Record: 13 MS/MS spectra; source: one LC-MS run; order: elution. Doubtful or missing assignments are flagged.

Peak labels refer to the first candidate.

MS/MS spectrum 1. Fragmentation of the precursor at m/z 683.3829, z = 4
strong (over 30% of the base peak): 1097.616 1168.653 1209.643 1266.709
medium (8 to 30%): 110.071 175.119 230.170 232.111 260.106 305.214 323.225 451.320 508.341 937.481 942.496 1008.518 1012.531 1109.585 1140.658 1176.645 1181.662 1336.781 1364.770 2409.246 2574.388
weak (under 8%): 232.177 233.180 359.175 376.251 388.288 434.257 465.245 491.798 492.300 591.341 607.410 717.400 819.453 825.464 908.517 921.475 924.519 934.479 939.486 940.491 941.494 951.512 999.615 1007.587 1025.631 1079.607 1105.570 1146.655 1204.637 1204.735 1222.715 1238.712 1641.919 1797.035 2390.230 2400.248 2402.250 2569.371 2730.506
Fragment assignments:
y1+	175.119
cleaved tag	305.214
b1+	376.251
b3+	591.341
b5+	819.453
b6+	934.479
y6+	1007.587
y10+	1797.035
p+	2730.506
Possible sequences:
  [TMTpro]-ATNVEDVK[TMTpro]EEEK[TMTpro]EAAR [0.90]
Cleavages seen: 6 of 15; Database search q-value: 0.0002; From protein: 1-phosphatidylinositol 4,5-bisphosphate phosphodiesterase beta-3 (Plcb3, Q99JE6)

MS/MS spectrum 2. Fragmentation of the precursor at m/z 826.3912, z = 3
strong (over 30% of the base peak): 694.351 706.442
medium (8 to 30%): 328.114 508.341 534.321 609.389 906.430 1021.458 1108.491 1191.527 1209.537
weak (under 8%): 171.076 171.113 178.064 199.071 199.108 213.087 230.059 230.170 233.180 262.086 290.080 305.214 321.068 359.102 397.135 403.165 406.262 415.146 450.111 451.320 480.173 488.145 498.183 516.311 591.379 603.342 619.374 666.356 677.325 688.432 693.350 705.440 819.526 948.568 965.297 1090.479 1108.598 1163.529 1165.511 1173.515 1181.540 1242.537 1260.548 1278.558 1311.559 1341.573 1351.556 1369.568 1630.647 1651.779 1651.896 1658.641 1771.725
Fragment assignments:
int PT-CO	171.113
int PT	199.108
int PD	213.087
int TC[Carbamidomethyl]	262.086
int C[Carbamidomethyl]E	290.080
cleaved tag	305.214
int C[Carbamidomethyl]C[Carbamidomethyl]	321.068
int PDD	328.114
int C[Carbamidomethyl]EL	403.165
b1+	406.262
int PDDS	415.146
int C[Carbamidomethyl]C[Carbamidomethyl]E	450.111
y1+	451.320
int C[Carbamidomethyl]PDD	488.145
y2+	508.341
b2-H2O+	516.311
b2+	534.321
y3-H2O+	591.379
y3+	609.389
a3+	666.356
b3-NH3+	677.325
y4-H2O+	688.432
b3+	694.351
y4+	706.442
y5+	819.526
b5+	906.430
y6+	948.568
b6+	1021.458
b7-H2O+	1090.479
b7+	1108.491
y7+	1108.598
a8+	1181.540
b8-H2O+	1191.527
b8+	1209.537
a9+	1341.573
b9-H2O+	1351.556
b9+	1369.568
a11+	1630.647
b11+	1658.641
b12+	1771.725
Possible sequences:
  [TMTpro]-TQC[Carbamidomethyl]PDDSTC[Carbamidomethyl]C[Carbamidomethyl]ELPTGK[TMTpro] [0.99]
Cleavages seen: 14 of 15; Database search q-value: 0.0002; From protein: Progranulin (Grn, P23785)

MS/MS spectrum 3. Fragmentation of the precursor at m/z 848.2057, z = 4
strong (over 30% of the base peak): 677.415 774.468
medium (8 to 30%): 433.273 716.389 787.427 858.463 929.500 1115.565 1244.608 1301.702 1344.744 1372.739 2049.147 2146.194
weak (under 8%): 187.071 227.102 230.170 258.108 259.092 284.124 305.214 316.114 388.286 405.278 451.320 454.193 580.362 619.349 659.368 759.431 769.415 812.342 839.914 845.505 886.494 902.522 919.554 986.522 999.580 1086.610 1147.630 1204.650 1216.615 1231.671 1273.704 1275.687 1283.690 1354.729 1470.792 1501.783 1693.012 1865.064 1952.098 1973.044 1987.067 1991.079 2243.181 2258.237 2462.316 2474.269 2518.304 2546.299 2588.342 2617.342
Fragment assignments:
int EG	187.071
int PE	227.102
int EGA	258.108
int EE	259.092
int PEG	284.124
cleaved tag	305.214
int GEE	316.114
a1+	405.278
b1+	433.273
y1+	451.320
int PPSGD	454.193
y2+	580.362
b3+	659.368
y3+	677.415
b4+	716.389
a5+	759.431
b5-H2O+	769.415
y4+	774.468
b5+	787.427
y5+	845.505
b6+	858.463
int PPSGDK[TMTpro]	886.494
int PSGDK[TMTpro]L	902.522
b7+	929.500
b8+	986.522
b9+	1115.565
y9+	1147.630
a10+	1216.615
b10+	1244.608
y11+	1693.012
y13+	1865.064
y14+	1952.098
y15+	2049.147
y16+	2146.194
b17+	2243.181
b20+	2474.269
Possible sequences:
  [TMTpro]-QPEGAAAGEEPPSGDK[TMTpro]LSSGAAPPEK[TMTpro] [0.99]
Cleavages seen: 20 of 25; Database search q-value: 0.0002; From protein: Synapse-associated protein 1 (Syap1, A6K2N4)

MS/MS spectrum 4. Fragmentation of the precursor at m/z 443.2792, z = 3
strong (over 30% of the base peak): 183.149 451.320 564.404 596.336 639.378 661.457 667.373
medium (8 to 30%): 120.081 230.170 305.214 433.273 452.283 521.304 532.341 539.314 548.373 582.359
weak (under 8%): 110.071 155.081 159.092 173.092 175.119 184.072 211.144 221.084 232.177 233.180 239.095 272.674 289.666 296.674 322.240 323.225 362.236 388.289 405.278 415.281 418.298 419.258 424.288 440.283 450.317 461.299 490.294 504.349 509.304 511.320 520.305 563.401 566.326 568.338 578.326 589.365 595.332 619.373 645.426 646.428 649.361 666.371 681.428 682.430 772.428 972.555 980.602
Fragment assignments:
imm F	120.081
int PL-CO	183.149
int PL	211.144
cleaved tag	305.214
a1+	424.288
y1+	451.320
b1+	452.283
a2+	511.320
b2-H2O+	521.304
b2+	539.314
y2+	564.404
a3+	568.338
b3-H2O+	578.326
b3+	596.336
a4+	639.378
b4-H2O+	649.361
y3+	661.457
b4+	667.373
Possible sequences:
  [TMTpro]-FSGAPLK[TMTpro] [0.99]
Cleavages seen: 6 of 6; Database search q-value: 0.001; From protein: Metaxin (Mtx3, A0ABK0LPS2)

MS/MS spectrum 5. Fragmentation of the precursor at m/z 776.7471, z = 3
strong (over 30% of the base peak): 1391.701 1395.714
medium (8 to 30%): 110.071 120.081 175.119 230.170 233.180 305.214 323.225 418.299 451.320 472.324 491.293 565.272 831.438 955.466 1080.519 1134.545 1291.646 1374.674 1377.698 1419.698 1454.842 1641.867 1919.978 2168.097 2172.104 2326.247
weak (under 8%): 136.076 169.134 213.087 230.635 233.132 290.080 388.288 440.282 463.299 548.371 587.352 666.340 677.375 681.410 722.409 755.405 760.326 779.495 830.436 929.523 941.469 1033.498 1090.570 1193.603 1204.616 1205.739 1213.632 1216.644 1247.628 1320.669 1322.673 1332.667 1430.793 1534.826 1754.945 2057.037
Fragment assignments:
imm Y	136.076
cleaved tag	305.214
y1+	451.320
a1+	463.299
b1+	491.293
b2+	677.375
y4+	755.405
y6+	941.469
b4+	955.466
Possible sequences:
  [TMTpro]-WWYDK[TMTpro]GEC[Carbamidomethyl]GSK[TMTpro] [0.90]
Cleavages seen: 6 of 10; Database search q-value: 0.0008

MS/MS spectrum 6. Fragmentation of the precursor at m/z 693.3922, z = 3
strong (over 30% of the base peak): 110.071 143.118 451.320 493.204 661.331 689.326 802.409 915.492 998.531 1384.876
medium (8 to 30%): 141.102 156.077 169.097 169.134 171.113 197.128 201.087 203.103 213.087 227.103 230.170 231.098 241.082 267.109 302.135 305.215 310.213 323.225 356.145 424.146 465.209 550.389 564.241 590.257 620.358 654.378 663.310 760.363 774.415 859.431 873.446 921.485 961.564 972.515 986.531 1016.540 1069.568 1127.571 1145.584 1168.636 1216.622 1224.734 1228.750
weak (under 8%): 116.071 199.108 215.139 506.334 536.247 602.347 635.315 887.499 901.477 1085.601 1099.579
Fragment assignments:
cleaved tag	305.215
y1+	451.320
y2+	550.389
b3-H2O+	602.347
b3+	620.358
b6+	921.485
y7+	961.564
Possible sequences:
  [TMTpro]-SVEVSDPVPAGDAVK[TMTpro] [0.90]
Cleavages seen: 5 of 14; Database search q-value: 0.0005; From protein: Protein-glutamine gamma-glutamyltransferase 2 (Tgm2, Q9WVJ6)

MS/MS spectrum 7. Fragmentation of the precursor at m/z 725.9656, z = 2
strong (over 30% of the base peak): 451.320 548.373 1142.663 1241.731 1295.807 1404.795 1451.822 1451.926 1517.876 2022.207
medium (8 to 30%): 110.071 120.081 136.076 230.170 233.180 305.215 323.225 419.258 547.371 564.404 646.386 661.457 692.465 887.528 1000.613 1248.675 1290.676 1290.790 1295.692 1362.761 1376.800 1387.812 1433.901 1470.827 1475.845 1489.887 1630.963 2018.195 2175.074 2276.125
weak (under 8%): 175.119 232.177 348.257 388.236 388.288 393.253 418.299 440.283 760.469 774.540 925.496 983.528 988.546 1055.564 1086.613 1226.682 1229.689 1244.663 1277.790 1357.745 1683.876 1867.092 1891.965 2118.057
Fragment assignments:
cleaved tag	305.215
b1+	419.258
y1+	451.320
y2+	564.404
b3+	646.386
y3+	692.465
b5+	887.528
b6+	1000.613
Possible sequences:
  [TMTpro]-NLNIQLK[TMTpro] [0.75]
  [TMTpro]-NNLQIIK[TMTpro] [0.10]

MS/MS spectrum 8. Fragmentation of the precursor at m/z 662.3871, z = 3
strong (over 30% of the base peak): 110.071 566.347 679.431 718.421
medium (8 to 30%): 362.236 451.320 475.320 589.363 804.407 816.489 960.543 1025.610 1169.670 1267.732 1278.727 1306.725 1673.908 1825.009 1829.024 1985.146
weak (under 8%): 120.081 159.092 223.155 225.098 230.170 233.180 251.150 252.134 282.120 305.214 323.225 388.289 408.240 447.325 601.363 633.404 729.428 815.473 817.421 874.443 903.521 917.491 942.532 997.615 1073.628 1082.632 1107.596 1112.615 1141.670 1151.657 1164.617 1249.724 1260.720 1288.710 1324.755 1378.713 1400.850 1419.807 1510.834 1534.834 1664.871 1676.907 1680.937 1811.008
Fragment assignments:
imm H	110.071
imm W	159.092
int HL-CO	223.155
int SH	225.098
int HL	251.150
int GPP	252.134
int GSH	282.120
cleaved tag	305.214
b1+	362.236
a2+	447.325
y1+	451.320
b2+	475.320
y2+	566.347
a3+	633.404
y3+	679.431
b4+	718.421
b5+	815.473
y4+	816.489
y5+	903.521
y6-H2O+	942.532
y6+	960.543
a7+	997.615
b7+	1025.610
y7+	1073.628
b8+	1082.632
a9+	1141.670
b9-H2O+	1151.657
b9+	1169.670
y9-H2O+	1249.724
y9+	1267.732
a10+	1278.727
b10-H2O+	1288.710
b10+	1306.725
y10+	1324.755
b11+	1419.807
y11+	1510.834
b12+	1534.834
p+	1985.146
Possible sequences:
  [TMTpro]-GLWGPPIGSHLDK[TMTpro] [0.99]
Cleavages seen: 12 of 12; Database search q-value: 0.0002

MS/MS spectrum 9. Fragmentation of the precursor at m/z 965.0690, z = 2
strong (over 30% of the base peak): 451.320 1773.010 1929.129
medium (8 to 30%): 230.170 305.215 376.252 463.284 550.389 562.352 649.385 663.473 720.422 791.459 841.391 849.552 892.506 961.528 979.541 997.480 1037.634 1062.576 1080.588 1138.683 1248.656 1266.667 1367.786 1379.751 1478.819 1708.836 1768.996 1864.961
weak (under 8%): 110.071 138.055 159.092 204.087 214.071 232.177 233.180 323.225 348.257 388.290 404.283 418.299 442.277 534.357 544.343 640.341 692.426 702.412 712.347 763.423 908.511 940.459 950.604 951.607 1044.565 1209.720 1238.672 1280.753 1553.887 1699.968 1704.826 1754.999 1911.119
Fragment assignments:
imm W	159.092
cleaved tag	305.215
a1+	348.257
b1+	376.252
y1+	451.320
b2+	463.284
a3+	534.357
b3-H2O+	544.343
y2+	550.389
b3+	562.352
b4+	649.385
y3+	663.473
a5+	692.426
b5-H2O+	702.412
b5+	720.422
b6+	791.459
y4+	849.552
b7+	892.506
y5+	950.604
y5+ isotope	951.607
b8-H2O+	961.528
b8+	979.541
y6+	1037.634
b9-H2O+	1062.576
b9+	1080.588
y7+	1138.683
y8+	1209.720
a10+	1238.672
b10-H2O+	1248.656
b10+	1266.667
y9+	1280.753
y10+	1367.786
b11+	1379.751
b12+	1478.819
y12+	1553.887
p+	1929.129
Possible sequences:
  [TMTpro]-ASVSAATSTWLVK[TMTpro] [0.99]
Cleavages seen: 12 of 12; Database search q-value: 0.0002

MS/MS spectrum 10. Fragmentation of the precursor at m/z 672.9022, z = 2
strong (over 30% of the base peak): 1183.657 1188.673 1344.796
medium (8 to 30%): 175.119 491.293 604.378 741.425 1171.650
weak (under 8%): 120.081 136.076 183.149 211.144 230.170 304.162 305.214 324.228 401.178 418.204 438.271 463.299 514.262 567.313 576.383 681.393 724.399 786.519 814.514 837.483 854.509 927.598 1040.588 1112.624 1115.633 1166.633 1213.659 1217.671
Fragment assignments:
y1+	175.119
y2+	304.162
cleaved tag	305.214
int IPL	324.228
y3-NH3+	401.178
y3+	418.204
int PLIN	438.271
a1+	463.299
b1+	491.293
y4-NH3+	514.262
int PLINE	567.313
a2+	576.383
b2+	604.378
y6-NH3+	724.399
y6+	741.425
a4+	786.519
b4+	814.514
y7-NH3+	837.483
y7+	854.509
b5+	927.598
p+	1344.796
Possible sequences:
  [TMTpro]-WIPLINER [0.99]
Cleavages seen: 6 of 7; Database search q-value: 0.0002; From protein: Mitochondrial Rho GTPase (Rhot1, A1L1L6)

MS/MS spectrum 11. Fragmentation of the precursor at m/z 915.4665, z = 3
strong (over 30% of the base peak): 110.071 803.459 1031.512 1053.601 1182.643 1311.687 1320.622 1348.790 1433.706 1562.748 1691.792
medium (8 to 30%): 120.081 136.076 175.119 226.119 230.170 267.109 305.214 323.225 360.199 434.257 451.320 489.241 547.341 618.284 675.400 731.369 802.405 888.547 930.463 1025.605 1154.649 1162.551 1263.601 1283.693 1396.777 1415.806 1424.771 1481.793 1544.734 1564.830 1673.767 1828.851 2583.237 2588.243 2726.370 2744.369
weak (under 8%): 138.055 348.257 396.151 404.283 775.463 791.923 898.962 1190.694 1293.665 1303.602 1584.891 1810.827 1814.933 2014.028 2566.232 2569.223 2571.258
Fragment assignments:
imm H	110.071
y1+	175.119
int HE	267.109
cleaved tag	305.214
y3+	360.199
int HEE	396.151
b1+	434.257
y4+	489.241
b2+	547.341
y5+	618.284
b3+	675.400
y6+	731.369
a4+	775.463
b11++	791.923
y7+	802.405
b4+	803.459
b13-H2O++	898.962
y8+	930.463
a6+	1025.605
y9+	1031.512
b6+	1053.601
a7+	1154.649
y10+	1162.551
b7+	1182.643
y11+	1263.601
a8+	1283.693
b8-H2O+	1293.665
y12-NH3+	1303.602
b8+	1311.687
y12+	1320.622
a9+	1396.777
b9+	1424.771
y13+	1433.706
b10+	1481.793
y14-H2O+	1544.734
y14+	1562.748
b11-H2O+	1564.830
y15-H2O+	1673.767
y15+	1691.792
y16-H2O+	1810.827
b13+	1814.933
y16+	1828.851
b15+	2014.028
p+	2744.369
Possible sequences:
  [TMTpro]-EIQQLHEELGTMTQALEEQGR [0.99]
Cleavages seen: 19 of 20; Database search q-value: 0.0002; From protein: PML nuclear body scaffold (Pml, F1M589)

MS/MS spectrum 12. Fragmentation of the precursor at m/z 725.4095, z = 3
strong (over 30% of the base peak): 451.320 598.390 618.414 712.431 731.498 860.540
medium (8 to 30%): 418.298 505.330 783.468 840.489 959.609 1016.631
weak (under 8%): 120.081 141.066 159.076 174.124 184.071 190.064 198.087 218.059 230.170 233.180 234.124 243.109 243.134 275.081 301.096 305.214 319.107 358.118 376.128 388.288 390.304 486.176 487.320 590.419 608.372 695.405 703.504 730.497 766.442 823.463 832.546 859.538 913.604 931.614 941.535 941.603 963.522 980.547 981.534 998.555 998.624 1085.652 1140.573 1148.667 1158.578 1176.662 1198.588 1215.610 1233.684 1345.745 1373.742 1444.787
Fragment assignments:
imm F	120.081
int GT-H2O	141.066
int GT	159.076
int GC[Carbamidomethyl]-CO	190.064
int GC[Carbamidomethyl]	218.059
int GAN	243.109
int LE	243.134
int GC[Carbamidomethyl]G	275.081
int C[Carbamidomethyl]GT-H2O	301.096
cleaved tag	305.214
int C[Carbamidomethyl]GT	319.107
int GC[Carbamidomethyl]GT	376.128
a1+	390.304
b1+	418.298
y1+	451.320
b2-H2O+	487.320
b2+	505.330
a3+	590.419
y2+	598.390
b3+	618.414
y3-NH3+	695.405
a4+	703.504
y3+	712.431
b4+	731.498
y4-NH3+	766.442
y4+	783.468
y5-NH3+	823.463
a5+	832.546
y5+	840.489
b5+	860.540
a6+	931.614
y6+	941.535
b6-H2O+	941.603
b6+	959.609
y7-H2O+	980.547
y7-NH3+	981.534
y7+	998.555
b7-H2O+	998.624
b7+	1016.631
y8-H2O+	1140.573
a8+	1148.667
b8+	1176.662
y9-NH3+	1198.588
y9+	1215.610
b9+	1233.684
b11-H2O+	1373.742
b12-H2O+	1444.787
Possible sequences:
  [TMTpro]-LSLLEVGC[Carbamidomethyl]GTGANFK[TMTpro] [0.99]
Cleavages seen: 14 of 14; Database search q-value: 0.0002; From protein: Thiol methyltransferase 1A (Tmt1a, Q3KRE2)

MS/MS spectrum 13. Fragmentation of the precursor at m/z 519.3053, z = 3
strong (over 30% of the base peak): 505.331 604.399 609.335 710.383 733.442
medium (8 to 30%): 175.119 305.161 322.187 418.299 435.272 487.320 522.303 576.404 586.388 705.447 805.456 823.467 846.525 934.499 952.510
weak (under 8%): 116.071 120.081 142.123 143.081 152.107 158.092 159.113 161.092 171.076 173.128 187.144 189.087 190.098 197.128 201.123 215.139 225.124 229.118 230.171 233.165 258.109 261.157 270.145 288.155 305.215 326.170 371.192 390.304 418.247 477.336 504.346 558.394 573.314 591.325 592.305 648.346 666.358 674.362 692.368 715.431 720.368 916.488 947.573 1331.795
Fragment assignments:
imm F	120.081
y1-NH3+	158.092
int TS-CO	161.092
int TS-H2O	171.076
int SL-CO	173.128
y1+	175.119
int LT-CO	187.144
int TS	189.087
int LT-H2O	197.128
int SL	201.123
int LT	215.139
int VE	229.118
int SSL-H2O	270.145
int SSL	288.155
y2-NH3+	305.161
cleaved tag	305.215
y2+	322.187
a1+	390.304
y3-NH3+	418.247
b1+	418.299
y3+	435.272
a2+	477.336
b2-H2O+	487.320
b2+	505.331
y4+	522.303
a3+	576.404
b3-H2O+	586.388
y5-H2O+	591.325
y5-NH3+	592.305
b3+	604.399
y5+	609.335
y6-H2O+	692.368
a4+	705.447
y6+	710.383
b4-H2O+	715.431
b4+	733.442
y7-H2O+	805.456
y7+	823.467
b5+	846.525
y8-H2O+	934.499
b6+	947.573
y8+	952.510
Possible sequences:
  [TMTpro]-LSVELTSSLFR [0.99]
Cleavages seen: 10 of 10; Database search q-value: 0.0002; From protein: Catenin beta-1 (Ctnnb1, Q9WU82)

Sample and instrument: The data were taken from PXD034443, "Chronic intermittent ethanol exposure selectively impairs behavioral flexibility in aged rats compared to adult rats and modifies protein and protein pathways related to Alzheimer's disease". The analysed material came from Rattus norvegicus. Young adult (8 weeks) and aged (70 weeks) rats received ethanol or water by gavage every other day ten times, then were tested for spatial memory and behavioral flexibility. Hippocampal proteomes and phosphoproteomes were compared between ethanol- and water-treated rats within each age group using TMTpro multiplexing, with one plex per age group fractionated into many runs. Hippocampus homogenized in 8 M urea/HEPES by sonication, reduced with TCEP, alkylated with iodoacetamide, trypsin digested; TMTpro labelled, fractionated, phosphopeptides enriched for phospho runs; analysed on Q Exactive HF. Conditions of this sample: material: hippocampus; time: young adult (8 weeks old at start); tmt mix: ethanol gavage and water gavage rats; fraction: 16. The protease used was trypsin. What were the spectra measured on? Q Exactive HF.